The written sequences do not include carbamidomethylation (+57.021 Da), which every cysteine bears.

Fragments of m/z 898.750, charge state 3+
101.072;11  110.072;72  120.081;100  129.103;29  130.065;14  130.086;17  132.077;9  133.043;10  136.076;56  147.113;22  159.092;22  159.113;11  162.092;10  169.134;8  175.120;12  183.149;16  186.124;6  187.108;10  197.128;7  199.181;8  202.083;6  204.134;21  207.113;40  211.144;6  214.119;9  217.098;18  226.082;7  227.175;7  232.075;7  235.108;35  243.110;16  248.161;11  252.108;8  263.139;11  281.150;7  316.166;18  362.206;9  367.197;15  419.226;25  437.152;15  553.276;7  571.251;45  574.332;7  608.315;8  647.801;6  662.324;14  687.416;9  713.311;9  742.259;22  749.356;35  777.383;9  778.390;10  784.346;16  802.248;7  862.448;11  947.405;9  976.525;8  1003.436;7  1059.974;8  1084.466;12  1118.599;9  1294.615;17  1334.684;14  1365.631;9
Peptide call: FSVNQLDSDHWAPIHYACWYGK (confidence 0.99)
Modified residues: only the fixed ones; Elemental formula: C125H168N32O34S; Monoisotopic mass: 2693.2121 Da; Source protein: Krev interaction trapped protein 1 (KRIT1, O00522); Location: 312-333; Residues the ladder does not order: F1-S2, V3-Q5, D7-W11, P13-I14
Peaks accounted for: {"147.113": "y(1)", "204.134": "y(2)", "367.197": "y(3)", "553.276": "y(4)", "713.311": "y(5)", "784.346": "y(6)", "947.405": "y(7)", "1084.466": "y(8)", "1294.615": "y(10)", "647.801": "y(10)++", "1365.631": "y(11)", "1003.436": "y(16)++", "1059.974": "y(17)++", "235.108": "b(2)", "129.103": "y(1)-H2O", "130.086": "y(1)-NH3", "186.124": "y(2)-H2O", "187.108": "y(2)-NH3", "217.098": "b(2)-H2O", "316.166": "b(3)-H2O", "207.113": "a(2)", "183.149": "internal PI-CO", "211.144": "internal PI", "214.119": "internal VN", "232.075": "internal AC", "243.110": "internal NQ", "101.072": "imm(Q)", "110.072": "imm(H)", "120.081": "imm(F)", "133.043": "imm(C(cam))", "136.076": "imm(Y)", "159.092": "imm(W)"}

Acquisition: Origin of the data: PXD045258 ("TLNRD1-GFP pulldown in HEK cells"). The sample was obtained from Homo sapiens. Recorded for this sample: strain: HEK293T; material: cell lysate; genotype: transient expression of GFP-TLNRD1; treatment: GFP-TLNRD1 bait; medium: DMEM with 10% fetal bovine serum; extract: GFP-Trap pulldown. Proteins were digested with trypsin. Measured on Orbitrap Fusion Lumos (HCD).